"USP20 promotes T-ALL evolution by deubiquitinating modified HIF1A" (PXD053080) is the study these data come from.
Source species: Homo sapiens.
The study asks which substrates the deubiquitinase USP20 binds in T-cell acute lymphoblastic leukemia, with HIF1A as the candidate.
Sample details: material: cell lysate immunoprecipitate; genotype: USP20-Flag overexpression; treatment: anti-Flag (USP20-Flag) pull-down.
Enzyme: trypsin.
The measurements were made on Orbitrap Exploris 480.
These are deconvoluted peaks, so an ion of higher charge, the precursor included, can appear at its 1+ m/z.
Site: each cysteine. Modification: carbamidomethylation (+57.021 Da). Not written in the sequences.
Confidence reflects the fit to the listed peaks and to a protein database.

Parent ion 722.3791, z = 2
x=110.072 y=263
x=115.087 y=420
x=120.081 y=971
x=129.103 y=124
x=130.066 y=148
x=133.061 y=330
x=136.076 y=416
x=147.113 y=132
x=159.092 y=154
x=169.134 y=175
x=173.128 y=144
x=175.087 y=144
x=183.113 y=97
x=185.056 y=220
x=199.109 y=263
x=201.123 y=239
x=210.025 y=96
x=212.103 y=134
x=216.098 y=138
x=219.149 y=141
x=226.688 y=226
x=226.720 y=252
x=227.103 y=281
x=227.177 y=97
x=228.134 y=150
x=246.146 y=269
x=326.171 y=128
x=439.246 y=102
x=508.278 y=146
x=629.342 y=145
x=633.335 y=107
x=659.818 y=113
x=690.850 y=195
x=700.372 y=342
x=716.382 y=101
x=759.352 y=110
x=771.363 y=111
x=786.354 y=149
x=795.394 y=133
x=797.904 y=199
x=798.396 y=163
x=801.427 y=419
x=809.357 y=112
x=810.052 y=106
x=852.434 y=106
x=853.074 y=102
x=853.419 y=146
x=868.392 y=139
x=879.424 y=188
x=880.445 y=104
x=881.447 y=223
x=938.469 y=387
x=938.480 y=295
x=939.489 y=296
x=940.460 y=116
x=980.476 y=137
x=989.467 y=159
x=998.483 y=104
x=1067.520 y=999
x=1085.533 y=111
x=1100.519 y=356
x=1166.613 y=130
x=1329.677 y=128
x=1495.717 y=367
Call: NTLCAPEVISLIN, very strong, 99%
PTMs: only the fixed ones
Chemical formula: C62H106N16O21S
Precursor error: -0.2 ppm
Share of listed intensity explained: 17%
Bonds covered: 5 of 12
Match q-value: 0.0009
Taxon: Homo sapiens
Precursor neutral mass: 1442.744 Da
Order not shown by the fragments: N1-T2, L3-E7, V8-S10
Ion assignments:
| m/z | ion |
|---|---|
| 133.061 | y1 |
| 216.098 | b2 |
| 228.134 | y2-H2O |
| 246.146 | y2 |
| 786.354 | b7 |
| 868.392 | b8-NH3 |
| 1067.520 | b10-H2O |
| 1085.533 | b10 |